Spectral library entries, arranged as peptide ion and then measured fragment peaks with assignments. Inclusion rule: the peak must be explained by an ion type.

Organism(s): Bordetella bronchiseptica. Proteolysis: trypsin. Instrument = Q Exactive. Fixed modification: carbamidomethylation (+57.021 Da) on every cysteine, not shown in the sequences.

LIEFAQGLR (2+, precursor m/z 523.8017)
101.071 127 immonium Q
102.055 188 immonium E
120.081 534 immonium F
143.118 153 int(GL-CO)
158.093 148 y1-NH3
171.113 113 int(GL)
175.119 459 y1
199.181 999 a2
227.175 309 b2
345.225 79 y3
473.281 160 y4
544.320 152 y5
691.389 296 y6
803.406 91 y7-NH3
820.430 776 y7
Estimated probability: 0.99